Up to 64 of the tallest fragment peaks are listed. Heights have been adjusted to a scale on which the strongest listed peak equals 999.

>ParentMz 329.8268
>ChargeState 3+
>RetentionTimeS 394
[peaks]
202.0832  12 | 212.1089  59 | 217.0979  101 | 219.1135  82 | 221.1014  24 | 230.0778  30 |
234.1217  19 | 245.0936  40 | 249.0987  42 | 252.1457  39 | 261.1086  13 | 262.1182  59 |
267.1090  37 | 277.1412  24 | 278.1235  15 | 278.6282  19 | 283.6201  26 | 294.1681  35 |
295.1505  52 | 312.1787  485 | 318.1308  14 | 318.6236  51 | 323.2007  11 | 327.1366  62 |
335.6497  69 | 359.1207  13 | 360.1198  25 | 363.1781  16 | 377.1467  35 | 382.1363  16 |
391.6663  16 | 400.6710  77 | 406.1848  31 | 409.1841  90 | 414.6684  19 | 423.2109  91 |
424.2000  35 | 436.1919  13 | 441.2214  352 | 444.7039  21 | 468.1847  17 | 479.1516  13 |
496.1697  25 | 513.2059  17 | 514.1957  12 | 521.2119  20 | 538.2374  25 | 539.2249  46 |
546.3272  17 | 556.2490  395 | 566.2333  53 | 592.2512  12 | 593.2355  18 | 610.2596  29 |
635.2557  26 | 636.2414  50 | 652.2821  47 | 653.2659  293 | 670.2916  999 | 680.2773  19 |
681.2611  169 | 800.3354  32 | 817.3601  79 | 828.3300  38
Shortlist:
#1 VAFNDEHR - 0.99
Modified residues: none; Chemical formula: C42H62N14O14; Intensity explained: 78%; Backbone bonds with an ion: 6 of 7; Measured neutral mass: 986.459 Da
Identified fragments: internal ND-CO (202.08), y3-H2O++ (212.11), internal AF (219.11), internal ND (230.08), internal EH-H2O (249.10), internal FN (262.12), internal EH (267.11), y4++ (278.63), y2-H2O (294.17), y2-NH3 (295.15), y2 (312.18), y5-NH3++ (327.14), y5++ (335.65), internal NDE (359.12), internal FND (377.15), internal DEH (382.14), y6-NH3++ (400.67), y6++ (409.18), y3-H2O (423.21), y7-NH3++ (436.19), y3 (441.22), y7++ (444.70), y4-H2O (538.24), y4-NH3 (539.22), y4 (556.25), y5-H2O (652.28), y5-NH3 (653.27), y5 (670.29), y6-NH3 (800.34), y6 (817.36)

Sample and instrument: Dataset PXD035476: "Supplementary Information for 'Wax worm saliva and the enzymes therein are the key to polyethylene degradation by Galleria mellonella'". Source species: Galleria mellonella. Conditions of this sample: material: saliva; time: larva; medium: beeswax. Proteins were cut into peptides with trypsin. Instrument = Q Exactive HF.